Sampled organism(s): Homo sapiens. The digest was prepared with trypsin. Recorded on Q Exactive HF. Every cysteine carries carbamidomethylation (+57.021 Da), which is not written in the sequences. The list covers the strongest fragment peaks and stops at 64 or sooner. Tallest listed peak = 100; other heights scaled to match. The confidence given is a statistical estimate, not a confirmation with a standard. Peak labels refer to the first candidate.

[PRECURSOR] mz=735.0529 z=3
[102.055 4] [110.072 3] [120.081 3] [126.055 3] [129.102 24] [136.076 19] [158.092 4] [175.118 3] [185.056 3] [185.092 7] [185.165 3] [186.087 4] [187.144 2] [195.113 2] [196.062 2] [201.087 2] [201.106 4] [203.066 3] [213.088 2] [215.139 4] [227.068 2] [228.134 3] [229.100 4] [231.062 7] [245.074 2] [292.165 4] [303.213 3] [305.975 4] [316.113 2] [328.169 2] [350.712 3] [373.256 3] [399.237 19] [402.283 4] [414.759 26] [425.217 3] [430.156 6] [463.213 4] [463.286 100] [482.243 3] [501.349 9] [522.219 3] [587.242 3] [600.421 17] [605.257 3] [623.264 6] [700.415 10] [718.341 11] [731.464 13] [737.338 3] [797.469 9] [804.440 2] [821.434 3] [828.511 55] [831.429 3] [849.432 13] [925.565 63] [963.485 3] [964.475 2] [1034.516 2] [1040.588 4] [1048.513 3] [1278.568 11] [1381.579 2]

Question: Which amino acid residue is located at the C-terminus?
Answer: The residue is lysine (K).

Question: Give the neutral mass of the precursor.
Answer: 2202.137 Da, calculated as (m/z − 1.00728) × 3.

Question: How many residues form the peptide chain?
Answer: Number of residues: 19.

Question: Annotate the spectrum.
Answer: 102.06 [imm. E] | 129.10 [y1-18] | 136.08 [imm. Y] | 158.09 [internal-NA-28] | 185.09 [internal-DP-28] | 186.09 [internal-NA] | 187.14 [internal-TL-28] | 195.11 [internal-PP] | 201.09 [internal-AE] | 201.11 [internal-PM-28] | 203.07 [a2] | 213.09 [internal-DP] | 215.14 [internal-TL] | 227.07 [internal-ED-18] | 228.13 [internal-IN] | 229.10 [internal-PM] | 231.06 [b2] | 245.07 [internal-ED] | 292.17 [internal-YK] | 303.21 [y2] | 316.11 [internal-AED] | 328.17 [internal-PMV] | 402.28 [y3] | 414.76 [y7^2] | 425.22 [b7^2] | 430.16 [internal-NAED] | 463.29 [y8^2] | 482.24 [b8^2] | 501.35 [y4] | 522.22 [b4] | 600.42 [y5] | 605.26 [b5-18] | 623.26 [b5] | 718.34 [b6-18] | 731.46 [y6] | 821.43 [a7] | 828.51 [y7] | 831.43 [b7-18] | 849.43 [b7] | 925.57 [y8] | 963.49 [b8] | 1034.52 [b9] | 1040.59 [y9] | 1278.57 [b11]

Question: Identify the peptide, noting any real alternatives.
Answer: DDYKTLINAEDPPMVVVRK (0.99)

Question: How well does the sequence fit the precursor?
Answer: The computed m/z is 735.0524; the error is therefore +0.6 ppm.